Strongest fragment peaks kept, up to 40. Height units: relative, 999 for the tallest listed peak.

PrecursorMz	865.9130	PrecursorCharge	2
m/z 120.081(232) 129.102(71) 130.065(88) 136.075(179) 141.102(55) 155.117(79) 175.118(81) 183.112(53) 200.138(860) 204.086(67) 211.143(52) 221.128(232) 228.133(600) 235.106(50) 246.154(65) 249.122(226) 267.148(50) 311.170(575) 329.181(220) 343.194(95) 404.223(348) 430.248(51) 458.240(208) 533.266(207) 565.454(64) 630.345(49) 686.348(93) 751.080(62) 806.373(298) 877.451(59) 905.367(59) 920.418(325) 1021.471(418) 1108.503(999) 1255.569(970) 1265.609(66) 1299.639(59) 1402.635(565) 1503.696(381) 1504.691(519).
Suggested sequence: NITFFSTNC(+71.04)VEGTAR
Conf.: almost certain, 99%
PTMs: propionamide on C9
Chemical formula: C74H115N21O25S
Precursor error: +1.2 ppm
Matched intensity: 86%
Bonds covered: 11 of 14
From protein: Sodium/potassium-transporting ATPase subunit alpha-3 (ATP1A3, P13637)
Species: Homo sapiens
Measured neutral mass: 1729.811 Da
Residues whose order the peaks leave open: N1-I2, C9-V10, G12-T13
Explained peaks: Imm-F = 120.081, y1 = 175.118, a2 = 200.138, internal-TF-CO = 221.128, b2 = 228.133, internal-FS = 235.106, y2 = 246.154, internal-TF = 249.122, b3-H2O = 311.170, b3 = 329.181, y4 = 404.223, b4-H2O = 458.240, y5 = 533.266, y7 = 806.373, y8 = 920.418, y9 = 1021.471, y10 = 1108.503, y11 = 1255.569, y12 = 1402.635, y13 = 1503.696, y13 iso1 = 1504.691

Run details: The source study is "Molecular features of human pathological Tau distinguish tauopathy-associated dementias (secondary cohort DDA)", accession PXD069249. Material from Homo sapiens was analysed. Sample conditions: material: brain tissue, Brodmann area 39; extract: sarkosyl-insoluble fraction; clinical group: Pick's disease. Digestion was done with trypsin. The spectra come from Q Exactive HF, and fragmentation was by HCD.